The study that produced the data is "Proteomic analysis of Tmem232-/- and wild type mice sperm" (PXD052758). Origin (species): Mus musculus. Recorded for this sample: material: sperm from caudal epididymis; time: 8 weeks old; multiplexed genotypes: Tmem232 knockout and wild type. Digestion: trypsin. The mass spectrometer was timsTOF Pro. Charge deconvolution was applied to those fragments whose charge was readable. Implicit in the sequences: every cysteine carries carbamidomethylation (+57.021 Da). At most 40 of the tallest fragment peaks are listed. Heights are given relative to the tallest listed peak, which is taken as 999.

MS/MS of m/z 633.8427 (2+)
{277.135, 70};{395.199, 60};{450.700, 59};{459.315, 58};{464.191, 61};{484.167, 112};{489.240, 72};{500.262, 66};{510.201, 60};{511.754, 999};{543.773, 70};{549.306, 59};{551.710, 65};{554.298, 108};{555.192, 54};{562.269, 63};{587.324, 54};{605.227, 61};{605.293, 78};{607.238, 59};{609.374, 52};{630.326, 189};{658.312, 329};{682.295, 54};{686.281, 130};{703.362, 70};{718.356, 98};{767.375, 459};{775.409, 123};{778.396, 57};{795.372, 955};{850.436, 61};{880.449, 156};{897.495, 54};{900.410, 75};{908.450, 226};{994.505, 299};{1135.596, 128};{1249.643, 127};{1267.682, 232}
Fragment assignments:
* 609.374 = y5
* 658.312 = b6
* 795.372 = b7
* 908.450 = b8
* 511.754 = b9^2+
* 1135.596 = b10
* 850.436 = y8-H2O
* 277.135 = b5-H2O^2+
* 767.375 = a7
Putative IDs:
#1 IREDGSHINII (prob. 98%)
Mods: none | Chemical formula: C54H91N17O18 | Calculated mass: 1265.6728 Da | Precursor error: -1.5 ppm | Share of listed intensity explained: 53% | From protein: Serine protease inhibitor Kazal-type 2 (Spink2, Q8BMY7) | Location: 71-81 | Measured neutral mass: 1265.671 Da | Specificity: one end was not made by the enzyme | Residues whose order the peaks leave open: I1-S6